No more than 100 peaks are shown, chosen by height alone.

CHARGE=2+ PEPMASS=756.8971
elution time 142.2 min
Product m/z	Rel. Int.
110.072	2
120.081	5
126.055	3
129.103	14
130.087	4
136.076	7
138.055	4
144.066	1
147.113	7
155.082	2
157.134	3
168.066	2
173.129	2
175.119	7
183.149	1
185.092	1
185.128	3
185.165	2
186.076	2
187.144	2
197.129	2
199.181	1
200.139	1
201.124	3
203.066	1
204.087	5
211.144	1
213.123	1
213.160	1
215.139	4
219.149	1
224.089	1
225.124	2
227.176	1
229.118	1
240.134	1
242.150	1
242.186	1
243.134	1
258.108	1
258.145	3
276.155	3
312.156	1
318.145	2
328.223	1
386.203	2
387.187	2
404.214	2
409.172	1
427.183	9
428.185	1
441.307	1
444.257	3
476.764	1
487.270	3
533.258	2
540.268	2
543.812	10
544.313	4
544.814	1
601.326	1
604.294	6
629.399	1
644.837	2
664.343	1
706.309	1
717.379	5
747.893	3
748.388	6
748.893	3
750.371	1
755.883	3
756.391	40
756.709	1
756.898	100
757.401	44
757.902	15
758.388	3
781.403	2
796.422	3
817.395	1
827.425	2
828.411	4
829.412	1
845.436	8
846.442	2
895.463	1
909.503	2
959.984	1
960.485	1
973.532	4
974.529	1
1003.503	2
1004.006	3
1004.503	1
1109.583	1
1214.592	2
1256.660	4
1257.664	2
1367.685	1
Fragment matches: y1 +K (147.113), y2 +E (276.155), y3 +Q (404.214), y4 +E (533.258), y5 +A (604.294), y6 +L (717.379), y7 +Q (845.436), y8 +K (973.532), y8++ (487.270), y9++ +L (543.812), y10++ +D (601.326), y11++ +S (644.837), b2 +[Gln->pyro-Glu]-QI (225.124), b3 +S (312.156), b4 +D (427.183), b5 +L (540.268), b7 +KQ (796.422), b8 +L (909.503), b10 +AE (1109.583), y1-H2O (129.103), y1-NH3 (130.087), y2-H2O (258.145), y3-H2O (386.203), y3-NH3 (387.187), y7-H2O (827.425), y7-NH3 (828.411), b4-H2O (409.172), a2 (197.129), p-H2O++ (747.893), p-NH3++ (748.388), p++ (756.898), LA-CO internal (157.134), IS-CO internal (173.129), LA internal (185.128), IS internal (201.124), SD internal (203.066), DL internal (229.118), QL internal (242.150), LK internal (242.186), EQ internal (258.108), b4 isotope (428.185), y9++ isotope (544.313), y9++ 2nd isotope (544.814), p-NH3++ isotope (748.893), p++ isotope (757.401), p++ 2nd isotope (757.902), y7-NH3 isotope (829.412), y7 isotope (846.442), y8 isotope (974.529)
Candidate peptides:
  [Gln->pyro-Glu]-QISDLKQLAEQEK, probability 99%
Chemical formula: C65H109N17O24; Monoisotopic mass: 1511.7831 Da; Matched intensity: 68%; Backbone bonds with an ion: 11 of 12; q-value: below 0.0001; Taxon: Drosophila melanogaster; Residues whose order the peaks leave open: Q1-I2

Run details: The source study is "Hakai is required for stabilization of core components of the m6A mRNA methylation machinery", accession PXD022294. Sample organism: Drosophila melanogaster. The protease here was trypsin. Instrument: Q Exactive Plus; fragmentation: HCD.